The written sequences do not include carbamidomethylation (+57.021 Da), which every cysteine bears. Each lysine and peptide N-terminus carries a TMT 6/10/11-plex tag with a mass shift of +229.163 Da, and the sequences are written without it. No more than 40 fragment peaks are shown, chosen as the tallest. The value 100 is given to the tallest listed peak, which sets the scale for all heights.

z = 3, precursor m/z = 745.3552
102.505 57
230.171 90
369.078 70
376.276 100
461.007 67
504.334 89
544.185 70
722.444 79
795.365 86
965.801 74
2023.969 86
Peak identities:
y1	376.276
whole tag	230.171
y2	504.334
b5	795.365
y4	722.444
Leading candidate: FSGNCCLEDAEFAQK
Match probability: 0.90
Modifications: only the fixed ones | Share of listed intensity explained: 51% | Cleavages seen: 4 of 14 | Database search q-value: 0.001 | Source protein: Dipeptidyl peptidase 3 (dpp3, Q6DI20) | Residues: 172-186 | Organism: Danio rerio | Precursor neutral mass: 2233.044 Da | Order not fixed by the main ion series: F1-C5, C6-E11, F12-A13

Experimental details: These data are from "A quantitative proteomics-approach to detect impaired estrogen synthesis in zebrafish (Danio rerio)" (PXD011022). The sample was taken from Danio rerio. Sample details: material: testis; time: 21 days exposure. The enzyme used for digestion was trypsin. The peptides were measured on Q Exactive.